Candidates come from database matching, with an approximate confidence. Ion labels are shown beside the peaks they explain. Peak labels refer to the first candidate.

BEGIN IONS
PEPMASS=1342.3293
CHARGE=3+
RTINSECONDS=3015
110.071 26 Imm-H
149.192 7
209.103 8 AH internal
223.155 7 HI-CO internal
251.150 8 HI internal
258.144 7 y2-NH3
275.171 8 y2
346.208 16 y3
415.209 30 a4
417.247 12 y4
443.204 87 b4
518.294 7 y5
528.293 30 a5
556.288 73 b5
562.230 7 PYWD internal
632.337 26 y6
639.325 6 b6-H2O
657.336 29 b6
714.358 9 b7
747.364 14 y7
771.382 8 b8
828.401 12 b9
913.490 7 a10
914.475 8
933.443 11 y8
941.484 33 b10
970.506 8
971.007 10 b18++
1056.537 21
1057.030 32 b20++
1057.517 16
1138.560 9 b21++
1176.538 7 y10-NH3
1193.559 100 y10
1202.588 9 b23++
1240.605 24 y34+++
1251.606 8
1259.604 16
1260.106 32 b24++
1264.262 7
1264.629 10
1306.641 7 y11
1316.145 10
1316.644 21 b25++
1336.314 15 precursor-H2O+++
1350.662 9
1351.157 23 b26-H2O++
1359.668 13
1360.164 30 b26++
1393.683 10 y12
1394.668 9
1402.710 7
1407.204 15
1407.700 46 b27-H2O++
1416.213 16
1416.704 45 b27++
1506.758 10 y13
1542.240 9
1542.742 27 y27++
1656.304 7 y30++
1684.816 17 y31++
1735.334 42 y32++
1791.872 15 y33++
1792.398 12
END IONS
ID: AYAHITGGGLPEN(+0.98)LERFLGDYGADLSIPYWDNTAAQK [moderate]

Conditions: The sample comes from Akkermansia muciniphila ATCC BAA-835. Sample conditions: strain: MucT (ATCC BAA-835); material: cells; medium: basal medium; treatment: vehicle control; time: 21 h. The proteins had been digested by trypsin. Note that the data were acquired on Orbitrap Exploris 480 with HCD fragmentation.